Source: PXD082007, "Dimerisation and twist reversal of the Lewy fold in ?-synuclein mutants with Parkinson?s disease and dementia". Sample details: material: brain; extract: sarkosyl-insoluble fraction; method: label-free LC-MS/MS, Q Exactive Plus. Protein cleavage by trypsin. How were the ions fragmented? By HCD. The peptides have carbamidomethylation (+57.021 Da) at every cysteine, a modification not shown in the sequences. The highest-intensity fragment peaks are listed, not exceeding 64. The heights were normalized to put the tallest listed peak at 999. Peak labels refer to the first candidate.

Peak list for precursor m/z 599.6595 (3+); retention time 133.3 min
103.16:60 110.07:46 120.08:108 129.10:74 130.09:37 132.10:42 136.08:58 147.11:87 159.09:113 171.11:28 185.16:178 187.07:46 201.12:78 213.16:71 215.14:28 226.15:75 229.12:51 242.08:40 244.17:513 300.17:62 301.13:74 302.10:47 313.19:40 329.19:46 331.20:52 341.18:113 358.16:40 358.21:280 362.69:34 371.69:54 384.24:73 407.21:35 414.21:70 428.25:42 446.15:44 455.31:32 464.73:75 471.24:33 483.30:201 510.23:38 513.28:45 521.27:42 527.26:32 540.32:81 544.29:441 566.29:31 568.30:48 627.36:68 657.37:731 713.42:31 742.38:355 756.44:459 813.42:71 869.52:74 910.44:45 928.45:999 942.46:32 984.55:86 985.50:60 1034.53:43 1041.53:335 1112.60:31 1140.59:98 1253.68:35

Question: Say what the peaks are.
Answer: 129.10 = y(1)-H2O, 130.09 = y(1)-NH3, 147.11 = y(1), 159.09 = imm W, 171.11 = int. VA, 185.16 = int. LV-CO, 187.07 = int. DA, 201.12 = int. DL-CO, 213.16 = int. LV, 226.15 = y(2)-H2O, 229.12 = int. DL, 244.17 = y(2), 300.17 = int. IW, 301.13 = int. WN, 302.10 = int. DAD, 329.19 = y(5) 2+, 341.18 = y(3)-NH3, 358.21 = y(3), 362.69 = b(8)-H2O 2+, 371.69 = b(8) 2+, 384.24 = b(4), 407.21 = b(9) 2+, 414.21 = int. IWN, 455.31 = a(5), 464.73 = b(10) 2+, 483.30 = b(5), 513.28 = int. VIWN, 521.27 = b(11) 2+, 527.26 = y(4)-NH3, 540.32 = b(6), 544.29 = y(4), 627.36 = b(7), 657.37 = y(5), 742.38 = b(8), 756.44 = y(6), 813.42 = b(9), 869.52 = y(7), 910.44 = b(10)-H2O, 928.45 = b(10), 984.55 = y(8), 1041.53 = b(11), 1112.60 = a(12), 1140.59 = b(12), 1253.68 = b(13)

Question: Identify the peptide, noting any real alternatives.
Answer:
  GRVAVGSDADLVIWNPK 99%